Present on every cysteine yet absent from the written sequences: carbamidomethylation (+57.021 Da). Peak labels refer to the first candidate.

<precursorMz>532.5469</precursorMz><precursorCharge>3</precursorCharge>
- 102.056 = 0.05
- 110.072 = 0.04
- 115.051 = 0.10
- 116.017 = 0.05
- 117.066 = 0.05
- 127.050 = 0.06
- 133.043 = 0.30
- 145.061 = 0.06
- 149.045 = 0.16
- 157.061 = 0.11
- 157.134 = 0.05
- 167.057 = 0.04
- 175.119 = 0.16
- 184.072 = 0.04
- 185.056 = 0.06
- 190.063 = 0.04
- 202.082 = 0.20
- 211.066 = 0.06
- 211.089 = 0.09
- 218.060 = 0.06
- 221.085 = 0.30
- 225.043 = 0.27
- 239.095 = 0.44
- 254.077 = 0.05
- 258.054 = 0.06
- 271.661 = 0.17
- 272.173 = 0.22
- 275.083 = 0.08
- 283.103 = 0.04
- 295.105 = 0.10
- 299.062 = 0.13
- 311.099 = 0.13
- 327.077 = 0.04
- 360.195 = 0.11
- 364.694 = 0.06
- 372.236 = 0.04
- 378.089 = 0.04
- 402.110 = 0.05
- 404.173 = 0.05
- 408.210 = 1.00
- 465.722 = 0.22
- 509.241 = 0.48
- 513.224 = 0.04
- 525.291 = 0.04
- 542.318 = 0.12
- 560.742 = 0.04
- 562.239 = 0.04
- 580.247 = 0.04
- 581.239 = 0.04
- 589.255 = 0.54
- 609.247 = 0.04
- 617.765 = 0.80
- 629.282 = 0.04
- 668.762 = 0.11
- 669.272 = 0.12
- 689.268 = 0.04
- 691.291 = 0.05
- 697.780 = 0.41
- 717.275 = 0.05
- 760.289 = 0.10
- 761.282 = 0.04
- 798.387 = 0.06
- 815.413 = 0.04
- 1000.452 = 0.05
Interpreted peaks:
* 175.12 = y1+
* 272.17 = y2+
* 542.32 = y4+
* 271.66 = y4++
* 364.69 = y6++
* 815.41 = y7+
* 408.21 = y7++
* 465.72 = y8++
* 509.24 = y9++
* 589.26 = y10++
* 617.77 = y11++
* 697.78 = y12++
* 202.08 = b2+
* 525.29 = y4-NH3+
* 798.39 = y7-NH3+
* 1000.45 = y9-NH3+
* 580.25 = y10-H2O++
* 609.25 = y11-NH3++
* 689.27 = y12-NH3++
* 184.07 = b2-H2O+
* 185.06 = b2-NH3+
* 402.11 = b4-NH3+
* 117.07 = int(SG-CO)
* 127.05 = int(SG-H2O)
* 145.06 = int(SG)
* 190.06 = int(CG-CO)
* 218.06 = int(CG)
* 275.08 = int(NC)
* 378.09 = int(CGC)
* 102.06 = Imm-E
* 133.04 = Imm-C(cam)
Proposed sequence: SNCGCSDSGENRPR - firm, 99%
PTMs: only the fixed ones | Molecular formula: C57H94N24O26S2 | Monoisotopic mass: 1594.6213 Da | Precursor error: -1.5 ppm | Explained intensity: 64% | Backbone bonds with an ion: 10 of 13 | Precursor neutral mass: 1594.619 Da

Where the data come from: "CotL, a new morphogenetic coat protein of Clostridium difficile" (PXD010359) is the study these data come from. The sample comes from Clostridioides difficile 630. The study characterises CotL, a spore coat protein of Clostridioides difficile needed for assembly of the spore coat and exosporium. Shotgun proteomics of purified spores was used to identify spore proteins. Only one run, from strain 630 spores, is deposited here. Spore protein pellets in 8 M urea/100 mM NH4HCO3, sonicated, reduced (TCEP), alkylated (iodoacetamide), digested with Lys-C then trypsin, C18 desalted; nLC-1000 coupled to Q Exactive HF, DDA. The enzyme used for digestion was trypsin. For these measurements the instrument was Q Exactive HF and fragmentation was done by HCD.